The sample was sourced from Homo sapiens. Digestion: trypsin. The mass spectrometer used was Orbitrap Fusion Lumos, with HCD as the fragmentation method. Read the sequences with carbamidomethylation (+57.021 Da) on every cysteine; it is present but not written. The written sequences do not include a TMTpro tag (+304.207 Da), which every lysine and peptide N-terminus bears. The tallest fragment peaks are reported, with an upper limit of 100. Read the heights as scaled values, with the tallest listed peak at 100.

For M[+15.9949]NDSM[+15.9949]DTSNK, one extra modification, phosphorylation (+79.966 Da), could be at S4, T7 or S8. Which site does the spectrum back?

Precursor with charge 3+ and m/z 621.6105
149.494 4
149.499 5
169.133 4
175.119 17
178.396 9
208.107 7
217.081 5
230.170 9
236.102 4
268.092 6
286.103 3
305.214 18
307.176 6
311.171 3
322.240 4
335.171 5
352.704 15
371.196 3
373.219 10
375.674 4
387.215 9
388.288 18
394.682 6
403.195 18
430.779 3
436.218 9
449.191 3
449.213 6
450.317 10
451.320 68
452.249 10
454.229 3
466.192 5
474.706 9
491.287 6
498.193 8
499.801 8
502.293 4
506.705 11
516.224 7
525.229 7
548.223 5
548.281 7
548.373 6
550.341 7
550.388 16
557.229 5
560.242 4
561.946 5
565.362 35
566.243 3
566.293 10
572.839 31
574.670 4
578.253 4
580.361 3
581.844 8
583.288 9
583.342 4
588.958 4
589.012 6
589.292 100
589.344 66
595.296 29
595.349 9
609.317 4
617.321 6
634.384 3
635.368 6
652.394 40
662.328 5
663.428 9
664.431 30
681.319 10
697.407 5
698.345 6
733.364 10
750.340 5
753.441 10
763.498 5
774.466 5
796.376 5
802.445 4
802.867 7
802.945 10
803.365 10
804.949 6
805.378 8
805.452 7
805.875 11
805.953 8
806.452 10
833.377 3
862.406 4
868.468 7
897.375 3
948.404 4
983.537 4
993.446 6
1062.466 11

Ion(s) y4 at 753.441 and y5 at 868.468: match for S4, no match for T7. Placement on S4 fits y3 at 652.394, y4 at 753.441 and y5 at 868.468; placement on S8 does not. The modification is located at S4, i.e. M[+15.9949]NDS[+79.9663]M[+15.9949]DTSNK.

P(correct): 99%
Ion assignments: 451.32 is y1 | 565.36 is y2 | 652.39 is y3 | 753.44 is y4 | 868.47 is y5 | 452.25 is b1 | 566.29 is b2 | 681.32 is b3 | 634.38 is y3-H2O | 635.37 is y3-NH3 | 502.29 is b2-CH4SO | 548.28 is b2-H2O | 617.32 is b3-CH4SO | 750.34 is b4-H3PO4 | 897.38 is b5-H3PO4 | 305.21 is tag ion